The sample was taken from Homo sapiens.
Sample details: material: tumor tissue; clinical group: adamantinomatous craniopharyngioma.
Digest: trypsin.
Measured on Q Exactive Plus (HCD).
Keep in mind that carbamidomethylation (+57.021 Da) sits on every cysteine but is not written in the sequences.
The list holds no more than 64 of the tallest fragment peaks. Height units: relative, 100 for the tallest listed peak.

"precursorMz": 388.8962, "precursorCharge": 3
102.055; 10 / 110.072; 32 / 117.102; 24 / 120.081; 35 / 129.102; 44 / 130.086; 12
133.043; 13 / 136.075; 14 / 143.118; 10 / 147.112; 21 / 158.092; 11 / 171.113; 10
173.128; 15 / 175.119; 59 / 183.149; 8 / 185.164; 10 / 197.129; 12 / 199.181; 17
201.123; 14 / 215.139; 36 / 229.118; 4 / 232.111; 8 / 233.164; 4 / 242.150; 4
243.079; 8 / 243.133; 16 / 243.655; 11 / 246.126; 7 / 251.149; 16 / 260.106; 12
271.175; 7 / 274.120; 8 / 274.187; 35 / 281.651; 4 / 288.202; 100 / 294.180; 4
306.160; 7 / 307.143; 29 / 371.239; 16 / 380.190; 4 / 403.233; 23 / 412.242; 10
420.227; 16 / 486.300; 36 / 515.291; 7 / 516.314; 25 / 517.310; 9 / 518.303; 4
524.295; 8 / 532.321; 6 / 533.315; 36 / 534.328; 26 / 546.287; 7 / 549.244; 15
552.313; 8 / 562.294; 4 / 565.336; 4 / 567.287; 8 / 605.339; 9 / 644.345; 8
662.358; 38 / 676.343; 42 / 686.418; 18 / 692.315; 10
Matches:
#1 VEIHTVPTIR	99%
Formula: C52H89N15O15 | Monoisotopic mass: 1163.6663 Da | Bonds covered: 6 of 9 | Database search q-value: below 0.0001 | Protein: Hemicentin-2 (HMCN2, Q8NDA2) | Species: Homo sapiens | Residues the ladder does not order: V1-E2, T5-V6, P7-T8
Annotated peaks:
m/z 102.06: immonium E
m/z 110.07: immonium H
m/z 158.09: y_1-NH3
m/z 175.12: y_1
m/z 201.12: a_2
m/z 229.12: b_2
m/z 243.66: y_4++
m/z 271.18: y_2-NH3
m/z 281.65: b_5-H2O++
m/z 288.20: y_2
m/z 371.24: y_3-H2O
m/z 380.19: int(EIH)
m/z 403.23: y_7-H2O++
m/z 412.24: y_7++
m/z 486.30: y_4
m/z 524.30: y_9-H2O++
m/z 562.29: b_5-H2O
m/z 686.42: y_6